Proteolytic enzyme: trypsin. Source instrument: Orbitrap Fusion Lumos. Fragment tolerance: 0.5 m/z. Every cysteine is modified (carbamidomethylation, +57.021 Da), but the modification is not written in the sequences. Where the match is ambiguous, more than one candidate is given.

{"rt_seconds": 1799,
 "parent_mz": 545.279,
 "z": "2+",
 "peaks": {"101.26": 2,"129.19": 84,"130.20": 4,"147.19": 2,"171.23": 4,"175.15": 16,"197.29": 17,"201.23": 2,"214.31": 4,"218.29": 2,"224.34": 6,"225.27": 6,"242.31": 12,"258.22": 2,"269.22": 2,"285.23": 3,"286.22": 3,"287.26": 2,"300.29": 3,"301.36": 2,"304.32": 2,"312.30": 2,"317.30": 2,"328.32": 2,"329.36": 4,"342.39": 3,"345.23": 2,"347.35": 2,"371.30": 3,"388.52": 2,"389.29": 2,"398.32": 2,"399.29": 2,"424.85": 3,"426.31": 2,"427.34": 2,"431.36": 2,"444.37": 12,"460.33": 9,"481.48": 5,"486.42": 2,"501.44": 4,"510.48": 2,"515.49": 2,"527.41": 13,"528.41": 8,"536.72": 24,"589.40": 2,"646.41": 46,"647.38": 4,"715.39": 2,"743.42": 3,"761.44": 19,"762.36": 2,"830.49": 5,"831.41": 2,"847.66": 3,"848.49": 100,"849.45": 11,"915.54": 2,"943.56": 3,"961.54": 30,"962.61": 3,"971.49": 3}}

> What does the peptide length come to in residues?
Length: 10 residues.

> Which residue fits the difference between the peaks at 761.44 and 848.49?
That is a gap of 87.05, so it matches serine (S) (residue mass 87.03).

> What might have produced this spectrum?
1) AGISDEQITR	confident

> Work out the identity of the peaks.
101.26 = a2, 129.19 = b2, 175.15 = y1, 214.31 = a3, 224.34 = b3-H2O, 242.31 = b3, 258.22 = y2-H2O, 329.36 = b4, 371.30 = y3-H2O, 389.29 = y3, 424.85 = y7 2+, 426.31 = b5-H2O, 444.37 = b5, 646.41 = y5, 647.38 = y5 M+1, 743.42 = y6-H2O, 761.44 = y6, 762.36 = y6 M+1, 830.49 = y7-H2O, 848.49 = y7, 849.45 = y7 M+1, 915.54 = b9, 943.56 = y8-H2O, 961.54 = y8, 962.61 = y8 M+1